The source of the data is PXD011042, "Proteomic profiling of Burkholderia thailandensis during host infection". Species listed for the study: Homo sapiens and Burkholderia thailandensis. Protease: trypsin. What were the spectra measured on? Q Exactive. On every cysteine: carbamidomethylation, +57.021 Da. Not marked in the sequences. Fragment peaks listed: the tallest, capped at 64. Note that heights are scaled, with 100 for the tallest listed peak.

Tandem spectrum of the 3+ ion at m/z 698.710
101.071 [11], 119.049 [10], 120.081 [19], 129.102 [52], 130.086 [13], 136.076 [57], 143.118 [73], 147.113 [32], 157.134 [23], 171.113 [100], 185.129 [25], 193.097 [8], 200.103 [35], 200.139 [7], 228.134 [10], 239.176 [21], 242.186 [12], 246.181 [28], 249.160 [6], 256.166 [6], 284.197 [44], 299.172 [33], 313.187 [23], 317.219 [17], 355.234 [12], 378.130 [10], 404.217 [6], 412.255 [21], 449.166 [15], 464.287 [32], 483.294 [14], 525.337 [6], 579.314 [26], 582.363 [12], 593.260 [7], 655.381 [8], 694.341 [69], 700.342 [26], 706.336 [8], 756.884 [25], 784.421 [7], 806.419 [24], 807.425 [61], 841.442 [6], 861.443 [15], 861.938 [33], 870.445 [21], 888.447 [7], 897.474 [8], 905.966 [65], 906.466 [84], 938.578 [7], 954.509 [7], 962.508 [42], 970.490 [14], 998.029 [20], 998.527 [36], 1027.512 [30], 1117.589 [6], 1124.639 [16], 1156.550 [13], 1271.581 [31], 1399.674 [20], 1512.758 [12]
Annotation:
mz,ion
147.113,y1 +K
246.181,y2 +V
317.219,y3 +A
464.287,y4 +F
579.314,y5 +D
694.341,y6 +D
807.425,y7 +I
404.217,y7++
970.490,y8 +Y
1027.512,y9 +G
1156.550,y10 +E
1271.581,y11 +D
1399.674,y12 +K
700.342,y12++
1512.758,y13 +L
756.884,y13++
806.419,y14++ +V
870.445,y15++ +Q
905.966,y16++ +A
962.508,y17++ +I
998.029,y18++ +A
171.113,b2 +VA
284.197,b3 +I
355.234,b4 +A
483.294,b5 +Q
582.363,b6 +V
1124.639,b11
129.102,y1-H2O
130.086,y1-NH3
861.443,y15-H2O++
861.938,y15-NH3++
143.118,a2
157.134,int. AI-CO
185.129,int. AI
200.103,int. AQ
200.139,int. QV-CO
228.134,int. QV
242.186,int. LK
256.166,int. AIA
299.172,int. AQV
313.187,int. IAQ
378.130,int. DDF
412.255,int. IAQV
449.166,int. DDFA
101.071,imm Q
120.081,imm F
136.076,imm Y
906.466,y16++ isotope
998.527,y18++ isotope
Peptide call: VAIAQVLKDEGYIDDFAVK (almost certain)
Mods: none | Theoretical neutral mass: 2093.1045 Da | Backbone bonds with an ion: 18 of 18 | Source protein: Small ribosomal subunit protein uS8 (rpsH, Q2SU41) | Residues: 34-52 | Taxon: Burkholderia thailandensis | Neutral mass: 2093.108 Da | Order not shown by the fragments: none